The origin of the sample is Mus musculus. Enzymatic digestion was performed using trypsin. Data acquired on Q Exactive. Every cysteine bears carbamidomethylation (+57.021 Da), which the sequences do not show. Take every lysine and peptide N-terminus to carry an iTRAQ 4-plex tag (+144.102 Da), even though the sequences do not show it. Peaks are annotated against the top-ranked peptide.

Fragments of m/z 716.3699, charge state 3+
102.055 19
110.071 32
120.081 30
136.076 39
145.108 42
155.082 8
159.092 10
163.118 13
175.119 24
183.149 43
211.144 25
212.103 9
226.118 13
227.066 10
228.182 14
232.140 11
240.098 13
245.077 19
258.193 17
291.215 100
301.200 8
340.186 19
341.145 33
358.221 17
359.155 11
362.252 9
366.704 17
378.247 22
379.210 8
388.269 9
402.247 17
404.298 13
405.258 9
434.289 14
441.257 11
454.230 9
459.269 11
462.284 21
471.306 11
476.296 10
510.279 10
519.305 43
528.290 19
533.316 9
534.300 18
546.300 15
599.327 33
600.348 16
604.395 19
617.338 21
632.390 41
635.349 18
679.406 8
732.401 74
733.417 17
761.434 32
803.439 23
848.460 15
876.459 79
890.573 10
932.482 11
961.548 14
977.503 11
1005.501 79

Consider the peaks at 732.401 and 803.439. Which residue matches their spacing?
The separation is 71.038, consistent with alanine (A) at residue mass 71.037.

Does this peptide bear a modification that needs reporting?
No, nothing to report.

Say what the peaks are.
y3+ 534.300, y4+ 635.349, y5+ 732.401, y5++ 366.704, y6+ 803.439, y7+ 932.482, b1+ 258.193, b3+ 462.284, b4+ 519.305, b5+ 632.390, b6+ 761.434, b7+ 876.459, b8+ 1005.501, y2-NH3+ 245.077, y4-H2O+ 617.338, a3+ 434.289, a5+ 604.395, a7+ 848.460, a8+ 977.503, internal EPL 340.186, internal PTK 471.306, internal PTKE 600.348, imm E 102.055, imm F 120.081, tag ion 145.108

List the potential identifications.
LGFGLEDEPLEAPTKEN (confidence 90%)

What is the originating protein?
Erlin-2 (Erlin2, Q8BFZ9), residues 324 to 340.

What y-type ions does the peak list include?
y3, y4, y5, y6 and y7.